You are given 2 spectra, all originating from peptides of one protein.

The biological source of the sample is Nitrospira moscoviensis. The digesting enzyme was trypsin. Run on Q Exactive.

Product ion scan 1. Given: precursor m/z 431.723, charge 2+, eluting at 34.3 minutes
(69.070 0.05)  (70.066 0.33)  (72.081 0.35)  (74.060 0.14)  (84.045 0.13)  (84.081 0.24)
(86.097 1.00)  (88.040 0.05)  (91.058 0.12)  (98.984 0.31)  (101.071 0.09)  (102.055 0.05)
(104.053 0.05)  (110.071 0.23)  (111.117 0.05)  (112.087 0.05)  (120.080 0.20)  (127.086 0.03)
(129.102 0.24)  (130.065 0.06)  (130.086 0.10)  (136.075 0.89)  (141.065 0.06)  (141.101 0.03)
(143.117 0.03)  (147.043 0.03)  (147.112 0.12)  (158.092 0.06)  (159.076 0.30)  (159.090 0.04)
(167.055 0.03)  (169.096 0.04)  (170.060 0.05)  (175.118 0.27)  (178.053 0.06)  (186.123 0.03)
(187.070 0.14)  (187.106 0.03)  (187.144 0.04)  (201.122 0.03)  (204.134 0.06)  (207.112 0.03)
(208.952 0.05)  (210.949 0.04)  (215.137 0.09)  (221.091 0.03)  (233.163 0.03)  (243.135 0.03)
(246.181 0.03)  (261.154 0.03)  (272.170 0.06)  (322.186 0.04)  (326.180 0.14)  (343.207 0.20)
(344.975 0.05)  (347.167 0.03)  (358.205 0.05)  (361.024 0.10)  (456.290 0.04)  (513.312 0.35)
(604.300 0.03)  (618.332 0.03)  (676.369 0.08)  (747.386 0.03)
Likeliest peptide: DAYGLPAR
Estimated confidence: confident
Peaks accounted for: 175.118 y_1 | 343.207 y_3 | 456.290 y_4 | 513.312 y_5 | 676.369 y_6 | 187.070 b_2 | 158.092 y_1-NH3 | 326.180 y_3-NH3 | 88.040 a_1 | 159.076 a_2 | 141.101 int PA-CO | 169.096 int PA | 221.091 int YG | 70.066 Imm-P | 86.097 Imm-L/I | 112.087 Imm-R-NH3 | 136.075 Imm-Y

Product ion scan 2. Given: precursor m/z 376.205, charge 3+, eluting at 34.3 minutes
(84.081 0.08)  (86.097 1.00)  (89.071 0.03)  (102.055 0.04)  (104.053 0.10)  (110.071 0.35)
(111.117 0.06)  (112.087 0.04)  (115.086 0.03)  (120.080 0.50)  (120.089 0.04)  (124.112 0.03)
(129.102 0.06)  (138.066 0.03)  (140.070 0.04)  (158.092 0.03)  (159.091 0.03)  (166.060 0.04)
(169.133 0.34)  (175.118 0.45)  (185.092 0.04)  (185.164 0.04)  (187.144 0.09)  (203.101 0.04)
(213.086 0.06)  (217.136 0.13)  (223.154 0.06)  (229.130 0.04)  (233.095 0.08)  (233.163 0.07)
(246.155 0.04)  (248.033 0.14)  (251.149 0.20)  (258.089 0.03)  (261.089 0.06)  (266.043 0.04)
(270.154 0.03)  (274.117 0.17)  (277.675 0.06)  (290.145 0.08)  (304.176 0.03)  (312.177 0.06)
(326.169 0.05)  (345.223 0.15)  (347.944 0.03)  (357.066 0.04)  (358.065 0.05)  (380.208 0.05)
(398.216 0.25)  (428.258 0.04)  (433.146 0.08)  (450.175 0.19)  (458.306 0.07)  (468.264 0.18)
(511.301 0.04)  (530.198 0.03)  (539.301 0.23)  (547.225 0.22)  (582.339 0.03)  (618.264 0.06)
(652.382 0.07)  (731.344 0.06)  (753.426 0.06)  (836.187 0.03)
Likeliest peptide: LMETLAGVHR
Estimated confidence: confident
Peaks accounted for: 175.118 y_1 | 312.177 y_2 | 468.264 y_4 | 539.301 y_5 | 270.154 y_5(2+) | 652.382 y_6 | 753.426 y_7 | 158.092 y_1-NH3 | 217.136 a_2 | 86.097 Imm-L/I | 102.055 Imm-E | 104.053 Imm-M | 110.071 Imm-H | 112.087 Imm-R-NH3
Further peaks fit a co-eluting peptide: FLHLAPC(cam)DR (3+), giving 290.145 y_2 | 398.216 b_3 | 450.175 y_3 | 511.301 b_4 | 547.225 y_4 | 582.339 b_5 | 618.264 y_5 | 731.344 y_6

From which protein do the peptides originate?
Putative Fe-S oxidoreductase (NITMOv2_4340, A0A0K2GIF4).

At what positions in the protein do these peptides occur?
LMETLAGVHR (143-152), DAYGLPAR (418-425).

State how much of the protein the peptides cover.
18 of 432 residues; coverage 4%.